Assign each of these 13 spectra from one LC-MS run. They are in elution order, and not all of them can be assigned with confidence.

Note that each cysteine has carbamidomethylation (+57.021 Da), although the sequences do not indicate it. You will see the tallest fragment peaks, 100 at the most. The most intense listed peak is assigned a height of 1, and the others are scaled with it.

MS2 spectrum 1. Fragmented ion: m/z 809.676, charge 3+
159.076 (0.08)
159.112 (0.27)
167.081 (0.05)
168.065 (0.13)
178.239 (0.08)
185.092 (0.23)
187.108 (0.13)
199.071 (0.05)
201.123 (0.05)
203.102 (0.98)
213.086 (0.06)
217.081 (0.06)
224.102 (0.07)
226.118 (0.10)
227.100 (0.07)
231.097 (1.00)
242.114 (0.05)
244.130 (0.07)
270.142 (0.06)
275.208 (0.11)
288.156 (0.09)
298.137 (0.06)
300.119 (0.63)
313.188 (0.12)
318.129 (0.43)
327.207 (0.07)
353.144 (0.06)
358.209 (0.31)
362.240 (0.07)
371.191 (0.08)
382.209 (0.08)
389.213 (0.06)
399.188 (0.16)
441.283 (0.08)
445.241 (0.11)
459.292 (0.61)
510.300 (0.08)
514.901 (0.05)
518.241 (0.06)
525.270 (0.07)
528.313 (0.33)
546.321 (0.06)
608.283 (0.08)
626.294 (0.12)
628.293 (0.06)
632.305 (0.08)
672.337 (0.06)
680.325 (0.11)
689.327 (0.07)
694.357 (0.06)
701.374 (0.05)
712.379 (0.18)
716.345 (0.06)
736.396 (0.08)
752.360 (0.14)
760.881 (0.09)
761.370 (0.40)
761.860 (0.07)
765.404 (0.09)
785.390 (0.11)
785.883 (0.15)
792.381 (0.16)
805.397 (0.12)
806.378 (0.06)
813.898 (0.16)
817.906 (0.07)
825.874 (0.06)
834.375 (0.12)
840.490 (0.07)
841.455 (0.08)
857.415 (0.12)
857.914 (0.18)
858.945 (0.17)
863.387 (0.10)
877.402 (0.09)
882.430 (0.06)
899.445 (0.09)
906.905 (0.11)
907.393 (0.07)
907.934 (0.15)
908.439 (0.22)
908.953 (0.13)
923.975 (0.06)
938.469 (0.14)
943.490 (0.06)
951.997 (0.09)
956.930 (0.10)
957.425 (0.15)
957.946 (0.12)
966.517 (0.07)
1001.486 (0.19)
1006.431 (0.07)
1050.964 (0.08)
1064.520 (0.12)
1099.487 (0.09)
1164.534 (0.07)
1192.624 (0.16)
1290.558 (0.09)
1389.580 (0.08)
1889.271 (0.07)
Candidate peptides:
  TESVTSGPLS[Phospho]PEGS[Phospho]PSKS[Phospho]PSKK (0.90)
Fragment annotation:
  275.208 y2
  362.240 y3
  459.292 y4
  626.294 y5
  938.469 y8
  231.097 b2
  318.129 b3
  518.241 b5
  441.283 y4-18
  528.313 y5-98
  608.283 y5-18
  840.490 y8-98
  1064.520 y10-98
  834.375 y15-98(2+)
  956.930 y18-98(2+)
  213.086 b2-18
  300.119 b3-18
  399.188 b4-18
  203.102 a2
  224.102 internal-SGP-18
  242.114 internal-SGP
  288.156 internal-SVT
  313.188 internal-PSK
  957.425 y18-98(2+) isotope

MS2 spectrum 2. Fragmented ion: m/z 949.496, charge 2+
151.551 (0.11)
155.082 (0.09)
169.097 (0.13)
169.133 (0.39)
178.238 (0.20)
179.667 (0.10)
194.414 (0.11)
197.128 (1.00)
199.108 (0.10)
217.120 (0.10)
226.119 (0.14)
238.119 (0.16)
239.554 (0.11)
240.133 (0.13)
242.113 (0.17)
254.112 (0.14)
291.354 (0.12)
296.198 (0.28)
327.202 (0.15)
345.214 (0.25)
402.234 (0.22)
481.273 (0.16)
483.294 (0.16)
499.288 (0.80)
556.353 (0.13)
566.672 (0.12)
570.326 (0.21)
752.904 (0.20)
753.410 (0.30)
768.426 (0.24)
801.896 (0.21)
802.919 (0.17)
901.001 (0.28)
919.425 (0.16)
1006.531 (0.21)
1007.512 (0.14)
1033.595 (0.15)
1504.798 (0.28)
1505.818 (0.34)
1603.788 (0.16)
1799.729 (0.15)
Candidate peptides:
  PVVPGSLKGQS[Phospho]PTAPGPTK (0.80)
  PVVPGS[Phospho]LKGQSPTAPGPTK (0.10)
Fragment annotation under the best match:
  345.214 y3
  402.234 y4
  499.288 y5
  570.326 y6
  768.426 y8
  801.896 y16(2+)
  197.128 b2
  296.198 b3
  327.202 y3-18
  481.273 y5-18
  1504.798 y16-98
  752.904 y16-98(2+)
  169.133 a2
  155.082 internal-PG
  169.097 internal-AP
  199.108 internal-PT
  226.119 internal-APG
  242.113 internal-PGS
  483.294 internal-PGSLK
  753.410 y16-98(2+) isotope

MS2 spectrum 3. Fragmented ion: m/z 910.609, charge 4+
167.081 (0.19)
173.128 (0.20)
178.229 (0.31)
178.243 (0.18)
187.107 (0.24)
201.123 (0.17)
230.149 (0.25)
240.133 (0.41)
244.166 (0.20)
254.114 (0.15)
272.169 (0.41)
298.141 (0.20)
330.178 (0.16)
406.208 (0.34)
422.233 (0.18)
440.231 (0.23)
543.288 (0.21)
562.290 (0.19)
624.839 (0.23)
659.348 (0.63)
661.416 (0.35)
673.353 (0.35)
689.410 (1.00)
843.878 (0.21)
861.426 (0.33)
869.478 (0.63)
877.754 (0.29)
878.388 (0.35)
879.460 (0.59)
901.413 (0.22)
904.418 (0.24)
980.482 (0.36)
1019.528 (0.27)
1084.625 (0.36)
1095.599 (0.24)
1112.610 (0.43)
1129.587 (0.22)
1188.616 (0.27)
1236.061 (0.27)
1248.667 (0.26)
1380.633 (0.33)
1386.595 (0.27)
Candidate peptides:
  S[Phospho]QS[Phospho]ELDDQHDYDSVASDEDTDQEPLPSAGATR via the M+1 peak (0.10)
  S[Phospho]QSELDDQHDYDS[Phospho]VASDEDTDQEPLPSAGATR via the M+1 peak (0.10)
  S[Phospho]QSELDDQHDYDSVAS[Phospho]DEDTDQEPLPSAGATR via the M+1 peak (0.10)
  S[Phospho]QSELDDQHDY[Phospho]DSVASDEDTDQEPLPSAGATR via the M+1 peak (0.05)
  other (0.65)
Fragment annotation under the best match:
  562.290 y6
  659.348 y7
  330.178 y7(2+)
  869.478 y9

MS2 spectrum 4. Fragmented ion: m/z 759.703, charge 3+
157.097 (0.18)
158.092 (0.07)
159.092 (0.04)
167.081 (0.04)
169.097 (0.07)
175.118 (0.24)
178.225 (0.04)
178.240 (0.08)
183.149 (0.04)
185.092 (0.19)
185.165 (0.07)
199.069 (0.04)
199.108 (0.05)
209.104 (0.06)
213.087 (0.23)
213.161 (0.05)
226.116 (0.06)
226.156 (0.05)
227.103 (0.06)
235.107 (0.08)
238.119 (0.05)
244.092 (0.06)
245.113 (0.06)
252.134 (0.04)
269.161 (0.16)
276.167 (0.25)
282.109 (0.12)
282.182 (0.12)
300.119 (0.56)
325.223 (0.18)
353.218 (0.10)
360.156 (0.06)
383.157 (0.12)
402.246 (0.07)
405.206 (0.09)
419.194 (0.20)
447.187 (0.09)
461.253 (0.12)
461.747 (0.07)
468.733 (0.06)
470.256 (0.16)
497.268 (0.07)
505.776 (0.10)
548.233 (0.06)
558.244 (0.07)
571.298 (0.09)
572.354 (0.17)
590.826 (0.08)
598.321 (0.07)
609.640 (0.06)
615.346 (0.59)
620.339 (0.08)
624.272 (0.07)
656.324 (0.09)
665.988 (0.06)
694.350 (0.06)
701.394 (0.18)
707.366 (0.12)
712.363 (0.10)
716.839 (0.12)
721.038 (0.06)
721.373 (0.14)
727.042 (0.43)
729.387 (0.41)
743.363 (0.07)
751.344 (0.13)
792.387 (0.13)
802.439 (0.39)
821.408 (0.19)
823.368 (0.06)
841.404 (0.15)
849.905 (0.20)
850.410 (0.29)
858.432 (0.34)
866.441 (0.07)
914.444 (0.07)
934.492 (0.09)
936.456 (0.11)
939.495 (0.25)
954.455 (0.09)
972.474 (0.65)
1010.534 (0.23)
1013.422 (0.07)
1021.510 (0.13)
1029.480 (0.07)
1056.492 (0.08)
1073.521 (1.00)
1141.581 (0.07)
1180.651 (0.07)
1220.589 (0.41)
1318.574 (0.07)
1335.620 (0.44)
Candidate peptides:
  VLS[Phospho]AKN[Deamidated]GSSGDGIAHTEGILNR (0.90)
Fragment annotation:
  175.118 y1
  402.246 y3
  572.354 y5
  701.394 y6
  802.439 y7
  939.495 y8
  470.256 y8(2+)
  1010.534 y9
  505.776 y9(2+)
  1180.651 y11
  590.826 y11(2+)
  792.387 y16(2+)
  849.905 y17(2+)
  213.161 b2
  751.344 b7
  158.092 y1-17
  461.253 y8-18(2+)
  461.747 y8-17(2+)
  497.268 y9-17(2+)
  841.404 y17-17(2+)
  282.182 b3-98
  353.218 b4-98
  1056.492 b12-98
  185.165 a2
  727.042 parent-98(3+)
  850.410 y17(2+) isotope

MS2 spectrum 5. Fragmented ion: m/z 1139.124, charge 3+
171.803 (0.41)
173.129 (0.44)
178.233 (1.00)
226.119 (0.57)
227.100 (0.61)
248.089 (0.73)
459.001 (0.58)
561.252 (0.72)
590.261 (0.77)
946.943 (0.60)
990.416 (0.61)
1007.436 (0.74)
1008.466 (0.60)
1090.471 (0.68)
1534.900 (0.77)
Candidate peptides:
  SLDRPAKDSEGSSDS[Phospho]DADELAT[Phospho]PYSNQGLDN via the M+1 peak (0.05)
  SLDRPAKDSEGSS[Phospho]DSDADELAT[Phospho]PYSNQGLDN via the M+1 peak (0.05)
  SLDRPAKDSEGS[Phospho]SDSDADELAT[Phospho]PYSNQGLDN via the M+1 peak (0.05)
  SLDRPAKDS[Phospho]EGSSDSDADELAT[Phospho]PYSNQGLDN via the M+1 peak (0.05)
  other (0.80)
Fragment annotation under the best match:
  248.089 y2
  1007.436 y9
  990.416 y9-17
  1090.471 y10-98
  173.129 a2
  590.261 internal-PYSNQ

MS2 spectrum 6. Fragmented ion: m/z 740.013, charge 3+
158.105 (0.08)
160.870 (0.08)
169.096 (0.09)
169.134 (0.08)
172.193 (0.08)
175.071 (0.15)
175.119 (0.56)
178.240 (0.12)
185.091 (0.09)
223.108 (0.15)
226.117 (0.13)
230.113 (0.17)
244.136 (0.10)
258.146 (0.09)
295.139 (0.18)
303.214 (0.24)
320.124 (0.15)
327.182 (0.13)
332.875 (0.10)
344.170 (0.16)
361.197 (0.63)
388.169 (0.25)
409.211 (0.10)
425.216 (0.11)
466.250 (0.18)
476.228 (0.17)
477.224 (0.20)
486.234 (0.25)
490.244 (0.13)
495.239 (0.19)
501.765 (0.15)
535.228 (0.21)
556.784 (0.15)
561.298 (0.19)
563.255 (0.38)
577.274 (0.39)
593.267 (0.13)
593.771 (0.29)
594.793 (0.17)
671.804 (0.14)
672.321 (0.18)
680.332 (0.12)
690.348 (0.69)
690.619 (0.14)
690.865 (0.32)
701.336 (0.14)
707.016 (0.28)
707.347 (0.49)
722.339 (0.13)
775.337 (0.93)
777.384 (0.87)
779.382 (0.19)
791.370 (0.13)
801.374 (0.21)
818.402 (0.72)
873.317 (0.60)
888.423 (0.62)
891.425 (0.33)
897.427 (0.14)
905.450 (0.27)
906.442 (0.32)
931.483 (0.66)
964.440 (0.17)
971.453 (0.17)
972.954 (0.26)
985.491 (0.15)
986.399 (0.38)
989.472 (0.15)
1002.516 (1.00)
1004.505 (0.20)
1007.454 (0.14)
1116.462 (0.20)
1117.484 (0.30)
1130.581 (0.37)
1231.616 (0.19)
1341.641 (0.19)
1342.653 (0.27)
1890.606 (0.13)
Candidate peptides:
  RSYSS[Phospho]PDITQALQEEEKR via the M+1 peak (0.50)
  RSYS[Phospho]SPDITQALQEEEKR via the M+1 peak (0.40)
  RS[Phospho]YSSPDITQALQEEEKR via the M+1 peak (0.05)
Fragment annotation under the best match:
  175.119 y1
  303.214 y2
  561.298 y4
  690.348 y5
  818.402 y6
  931.483 y7
  466.250 y7(2+)
  1002.516 y8
  501.765 y8(2+)
  1130.581 y9
  1231.616 y10
  244.136 b2
  873.317 b7
  986.399 b8
  801.374 y6-17
  985.491 y8-17
  556.784 y9-18(2+)
  476.228 b4-18
  563.255 b5-98
  775.337 b7-98
  388.169 b7-98(2+)
  888.423 b8-98
  989.472 b9-98
  495.239 b9-98(2+)
  535.228 b9-18(2+)
  594.793 b11-98(2+)
  707.016 parent-98(3+)
  230.113 internal-TQ
  258.146 internal-EK
  707.347 parent-98(3+) isotope

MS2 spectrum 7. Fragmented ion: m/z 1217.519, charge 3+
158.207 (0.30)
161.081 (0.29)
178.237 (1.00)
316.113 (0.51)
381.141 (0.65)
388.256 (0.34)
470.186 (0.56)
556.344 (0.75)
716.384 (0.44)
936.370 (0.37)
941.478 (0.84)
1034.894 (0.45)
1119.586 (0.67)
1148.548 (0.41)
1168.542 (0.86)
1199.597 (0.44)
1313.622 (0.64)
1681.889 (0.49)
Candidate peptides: unassigned

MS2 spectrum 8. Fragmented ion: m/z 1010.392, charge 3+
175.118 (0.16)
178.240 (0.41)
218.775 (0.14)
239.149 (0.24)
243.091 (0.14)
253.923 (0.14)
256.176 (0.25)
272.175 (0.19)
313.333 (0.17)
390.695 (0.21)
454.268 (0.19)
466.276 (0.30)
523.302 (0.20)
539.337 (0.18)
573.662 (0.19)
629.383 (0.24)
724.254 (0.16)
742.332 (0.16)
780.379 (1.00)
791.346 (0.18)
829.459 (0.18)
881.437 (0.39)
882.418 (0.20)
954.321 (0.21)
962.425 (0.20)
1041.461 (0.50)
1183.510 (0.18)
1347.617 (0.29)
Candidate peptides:
  VRPYIAEGES[Phospho]DT[Phospho]DS[Phospho]DLCTPCGPPPR (0.85)
  other (0.15)
Fragment annotation:
  175.118 y1
  272.175 y2
  466.276 y4
  523.302 y5
  780.379 y7
  390.695 y7(2+)
  881.437 y8
  1041.461 y9
  256.176 b2
  629.383 b5
  829.459 b7
  239.149 b2-17

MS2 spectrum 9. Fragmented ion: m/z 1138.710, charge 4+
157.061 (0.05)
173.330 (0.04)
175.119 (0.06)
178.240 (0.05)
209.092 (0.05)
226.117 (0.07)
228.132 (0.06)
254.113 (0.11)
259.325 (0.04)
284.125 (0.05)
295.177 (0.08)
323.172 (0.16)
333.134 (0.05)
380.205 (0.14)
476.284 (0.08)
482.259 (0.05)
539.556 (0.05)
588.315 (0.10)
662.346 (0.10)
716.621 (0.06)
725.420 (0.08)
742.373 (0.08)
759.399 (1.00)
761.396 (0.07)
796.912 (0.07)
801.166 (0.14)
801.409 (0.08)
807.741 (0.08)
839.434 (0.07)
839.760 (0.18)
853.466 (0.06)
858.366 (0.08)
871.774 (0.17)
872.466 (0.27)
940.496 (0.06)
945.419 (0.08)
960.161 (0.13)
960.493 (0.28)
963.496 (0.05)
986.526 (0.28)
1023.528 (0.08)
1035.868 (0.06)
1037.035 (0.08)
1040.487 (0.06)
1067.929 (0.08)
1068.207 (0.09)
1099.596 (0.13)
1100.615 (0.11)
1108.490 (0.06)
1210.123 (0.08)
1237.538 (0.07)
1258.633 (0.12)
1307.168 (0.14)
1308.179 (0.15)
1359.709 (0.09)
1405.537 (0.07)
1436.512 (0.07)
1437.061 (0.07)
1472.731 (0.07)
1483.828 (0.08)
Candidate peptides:
  RGEKDETEYEY[Phospho]S[Phospho]GSEEEEEEN[Deamidated]DSGEPSSILNLPGESTLR (0.15)
  RGEKDETEYEYS[Phospho]GS[Phospho]EEEEEENDSGEPSSILNLPGESTLR via the M+1 peak (0.10)
  RGEKDETEYEYS[Phospho]GSEEEEEENDS[Phospho]GEPSSILNLPGESTLR via the M+1 peak (0.10)
  RGEKDETEYEYSGS[Phospho]EEEEEENDS[Phospho]GEPSSILNLPGESTLR via the M+1 peak (0.05)
  other (0.60)
Fragment annotation under the best match:
  175.119 y1
  476.284 y4
  662.346 y6
  759.399 y7
  380.205 y7(2+)
  986.526 y9
  1099.596 y10
  1483.828 y14
  945.419 b8
  1108.490 b9
  1237.538 b10
  742.373 y7-17
  284.125 internal-GEP

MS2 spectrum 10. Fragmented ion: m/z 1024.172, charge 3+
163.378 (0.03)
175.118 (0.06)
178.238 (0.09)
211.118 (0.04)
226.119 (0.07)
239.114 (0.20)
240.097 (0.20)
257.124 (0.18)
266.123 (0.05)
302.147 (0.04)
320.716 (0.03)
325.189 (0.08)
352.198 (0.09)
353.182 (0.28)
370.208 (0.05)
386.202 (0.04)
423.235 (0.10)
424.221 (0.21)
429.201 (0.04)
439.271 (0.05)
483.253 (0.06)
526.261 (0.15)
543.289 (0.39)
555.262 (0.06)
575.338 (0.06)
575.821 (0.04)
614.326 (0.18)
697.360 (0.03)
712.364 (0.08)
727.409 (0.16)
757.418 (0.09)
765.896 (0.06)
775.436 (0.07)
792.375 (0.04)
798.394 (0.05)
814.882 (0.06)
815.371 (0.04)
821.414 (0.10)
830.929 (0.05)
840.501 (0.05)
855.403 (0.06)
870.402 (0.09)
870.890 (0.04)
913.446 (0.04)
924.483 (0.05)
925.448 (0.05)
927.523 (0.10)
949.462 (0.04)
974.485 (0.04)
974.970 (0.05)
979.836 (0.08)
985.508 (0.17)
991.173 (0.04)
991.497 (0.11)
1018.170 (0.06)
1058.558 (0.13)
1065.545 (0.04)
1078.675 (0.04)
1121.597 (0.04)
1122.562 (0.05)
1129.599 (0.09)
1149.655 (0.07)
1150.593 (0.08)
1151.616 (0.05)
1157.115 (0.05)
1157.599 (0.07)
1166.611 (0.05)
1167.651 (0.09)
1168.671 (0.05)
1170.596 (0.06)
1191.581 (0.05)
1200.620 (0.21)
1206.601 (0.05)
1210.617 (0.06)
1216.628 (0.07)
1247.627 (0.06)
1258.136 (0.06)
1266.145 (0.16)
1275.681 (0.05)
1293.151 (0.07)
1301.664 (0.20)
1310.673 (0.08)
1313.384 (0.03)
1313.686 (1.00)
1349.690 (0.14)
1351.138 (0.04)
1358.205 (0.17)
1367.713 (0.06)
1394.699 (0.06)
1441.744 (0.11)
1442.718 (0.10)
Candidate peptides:
  QQIAMSAIVRS[Phospho]PEHQPSAMSLLAPPSSR via the M+1 peak (0.95)
Fragment annotation:
  175.118 y1
  543.289 y5
  614.326 y6
  727.409 y7
  840.501 y8
  927.523 y9
  1058.558 y10
  1129.599 y11
  1216.628 y12
  1313.686 y13
  1441.744 y14
  257.124 b2
  370.208 b3
  814.882 b14(2+)
  526.261 y5-17
  712.364 y14-18(2+)
  1121.597 y21-98(2+)
  1157.115 y22-98(2+)
  1200.620 y23-98(2+)
  1266.145 y24-98(2+)
  1301.664 y25-98(2+)
  1358.205 y26-98(2+)
  239.114 b2-18
  240.097 b2-17
  352.198 b3-18
  353.182 b3-17
  423.235 b4-18
  424.221 b4-17
  555.262 b5-17
  697.360 b13-98(2+)
  765.896 b14-98(2+)
  870.402 b15-17(2+)
  991.173 parent-98(3+)
  1018.170 parent-17(3+)
  226.119 internal-QP
  266.123 internal-HQ

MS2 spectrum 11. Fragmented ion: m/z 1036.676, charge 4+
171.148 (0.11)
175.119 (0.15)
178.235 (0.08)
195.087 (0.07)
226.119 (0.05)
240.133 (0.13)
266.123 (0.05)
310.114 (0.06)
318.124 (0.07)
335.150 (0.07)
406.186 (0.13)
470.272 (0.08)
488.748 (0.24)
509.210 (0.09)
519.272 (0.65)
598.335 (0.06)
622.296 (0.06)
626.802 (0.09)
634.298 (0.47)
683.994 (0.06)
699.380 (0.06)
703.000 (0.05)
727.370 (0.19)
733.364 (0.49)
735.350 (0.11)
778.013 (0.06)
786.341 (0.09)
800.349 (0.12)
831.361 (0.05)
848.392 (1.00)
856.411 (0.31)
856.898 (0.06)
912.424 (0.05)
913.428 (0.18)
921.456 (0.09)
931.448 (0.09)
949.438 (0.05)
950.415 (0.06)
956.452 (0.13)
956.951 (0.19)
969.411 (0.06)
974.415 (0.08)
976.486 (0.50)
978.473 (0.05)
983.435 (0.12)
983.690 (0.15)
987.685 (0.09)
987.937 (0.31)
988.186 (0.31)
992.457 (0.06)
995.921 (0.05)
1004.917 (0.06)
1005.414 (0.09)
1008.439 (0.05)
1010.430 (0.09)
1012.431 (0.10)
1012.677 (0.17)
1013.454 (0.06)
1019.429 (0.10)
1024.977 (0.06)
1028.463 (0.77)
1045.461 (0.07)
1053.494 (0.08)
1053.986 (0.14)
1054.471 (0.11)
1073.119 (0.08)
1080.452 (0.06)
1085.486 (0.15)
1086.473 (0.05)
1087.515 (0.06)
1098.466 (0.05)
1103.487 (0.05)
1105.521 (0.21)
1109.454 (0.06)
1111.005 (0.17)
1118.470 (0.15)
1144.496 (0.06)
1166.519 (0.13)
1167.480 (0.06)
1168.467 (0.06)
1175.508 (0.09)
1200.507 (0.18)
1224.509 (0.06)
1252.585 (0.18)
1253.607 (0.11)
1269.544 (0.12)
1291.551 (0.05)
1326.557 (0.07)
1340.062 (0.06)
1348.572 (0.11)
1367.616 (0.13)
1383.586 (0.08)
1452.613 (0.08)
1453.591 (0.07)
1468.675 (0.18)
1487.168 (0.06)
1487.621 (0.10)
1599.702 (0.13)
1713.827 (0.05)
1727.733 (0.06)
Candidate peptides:
  VVDRQEEGN[Deamidated]GDS[Phospho]GGS[Phospho]FQNGHAQLMTDFEKDVDLACR via the M+1 peak (0.90)
Fragment annotation:
  175.119 y1
  335.150 y2
  406.186 y3
  519.272 y4
  634.298 y5
  733.364 y6
  848.392 y7
  976.486 y8
  488.748 y8(2+)
  1105.521 y9
  1252.585 y10
  626.802 y10(2+)
  1367.616 y11
  1468.675 y12
  1599.702 y13
  800.349 y13(2+)
  856.898 y14(2+)
  956.452 y16(2+)
  1024.977 y17(2+)
  1053.494 y18(2+)
  1348.572 y35(3+)
  470.272 b4
  598.335 b5
  727.370 b6
  856.411 b7
  913.428 b8
  1028.463 b9
  1085.486 b10
  1200.507 b11
  318.124 y2-17
  195.087 y3-17(2+)
  831.361 y7-17
  1087.515 y9-18
  912.424 y15-17(2+)
  1269.544 b12-98
  1326.557 b13-98
  1383.586 b14-98
  171.148 a2
  699.380 a6
  266.123 internal-GHA
  956.951 y16(2+) isotope

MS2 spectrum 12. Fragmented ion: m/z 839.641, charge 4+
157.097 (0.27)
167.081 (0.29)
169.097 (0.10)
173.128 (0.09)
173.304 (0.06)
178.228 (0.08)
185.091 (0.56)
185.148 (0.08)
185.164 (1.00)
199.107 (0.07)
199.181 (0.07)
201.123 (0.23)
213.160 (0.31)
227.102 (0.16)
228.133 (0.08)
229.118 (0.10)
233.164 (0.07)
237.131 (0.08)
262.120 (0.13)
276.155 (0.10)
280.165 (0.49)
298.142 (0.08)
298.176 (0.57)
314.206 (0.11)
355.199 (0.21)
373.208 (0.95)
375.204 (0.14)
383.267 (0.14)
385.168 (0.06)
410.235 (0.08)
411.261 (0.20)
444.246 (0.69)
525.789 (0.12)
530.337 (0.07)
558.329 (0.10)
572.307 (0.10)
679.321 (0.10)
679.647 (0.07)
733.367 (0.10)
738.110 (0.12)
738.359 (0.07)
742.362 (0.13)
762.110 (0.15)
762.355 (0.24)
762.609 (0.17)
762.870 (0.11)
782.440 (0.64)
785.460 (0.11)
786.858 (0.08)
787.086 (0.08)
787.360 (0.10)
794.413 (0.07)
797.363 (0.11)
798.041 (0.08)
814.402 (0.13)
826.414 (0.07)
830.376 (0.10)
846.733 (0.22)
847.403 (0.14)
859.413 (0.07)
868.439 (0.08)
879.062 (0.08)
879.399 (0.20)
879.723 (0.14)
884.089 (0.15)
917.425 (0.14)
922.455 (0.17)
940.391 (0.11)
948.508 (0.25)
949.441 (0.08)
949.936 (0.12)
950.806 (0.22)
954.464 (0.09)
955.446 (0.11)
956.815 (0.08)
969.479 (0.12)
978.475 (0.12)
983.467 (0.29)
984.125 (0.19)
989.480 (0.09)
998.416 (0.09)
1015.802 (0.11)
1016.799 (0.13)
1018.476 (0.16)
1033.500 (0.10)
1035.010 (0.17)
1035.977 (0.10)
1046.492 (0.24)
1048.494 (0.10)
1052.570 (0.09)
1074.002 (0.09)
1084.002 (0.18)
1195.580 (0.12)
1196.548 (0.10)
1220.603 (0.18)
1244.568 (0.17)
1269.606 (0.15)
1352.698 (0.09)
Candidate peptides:
  IVPSLLFNLQHVEEAES[Phospho]RS[Phospho]PS[Phospho]PLQAPEK (0.60)
  IVPS[Phospho]LLFNLQHVEEAESRS[Phospho]PS[Phospho]PLQAPEK (0.20)
  IVPS[Phospho]LLFNLQHVEEAES[Phospho]RSPS[Phospho]PLQAPEK (0.05)
  other (0.15)
Fragment annotation under the best match:
  276.155 y2
  373.208 y3
  444.246 y4
  572.307 y5
  782.440 y7
  949.441 y8
  1046.492 y9
  213.160 b2
  355.199 y3-18
  948.508 y9-98
  185.164 a2
  280.165 internal-PSL-18
  298.142 internal-APE
  298.176 internal-PSL
  314.206 internal-SLL
  375.204 internal-LFN
  411.261 internal-PSLL
  558.329 internal-PSLLF

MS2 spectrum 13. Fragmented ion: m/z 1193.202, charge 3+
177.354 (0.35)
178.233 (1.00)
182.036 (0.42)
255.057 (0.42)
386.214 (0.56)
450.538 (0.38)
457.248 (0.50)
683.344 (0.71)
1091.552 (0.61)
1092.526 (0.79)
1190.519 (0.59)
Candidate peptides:
  LTYSQETCENLQEMLGELFTPVET[Phospho]PEAPNR via the M+1 peak (0.30)
  LTY[Phospho]SQETCENLQEMLGELFTPVETPEAPNR via the M+1 peak (0.10)
  other (0.60)
Fragment annotation under the best match:
  386.214 y3
  457.248 y4
  683.344 y6
  1091.552 y10-98

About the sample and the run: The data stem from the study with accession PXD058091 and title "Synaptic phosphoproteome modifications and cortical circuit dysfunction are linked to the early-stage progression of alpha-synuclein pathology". The sample analysed here came from Mus musculus. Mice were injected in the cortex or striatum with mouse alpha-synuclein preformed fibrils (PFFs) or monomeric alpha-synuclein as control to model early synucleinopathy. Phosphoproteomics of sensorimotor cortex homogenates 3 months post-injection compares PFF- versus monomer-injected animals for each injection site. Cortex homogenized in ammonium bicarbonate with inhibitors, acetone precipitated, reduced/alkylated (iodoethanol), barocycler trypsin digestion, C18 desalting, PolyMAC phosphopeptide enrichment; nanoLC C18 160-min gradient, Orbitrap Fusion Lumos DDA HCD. The proteins were cleaved with trypsin. The instrument was Orbitrap Fusion Lumos, and the fragmentation method was HCD.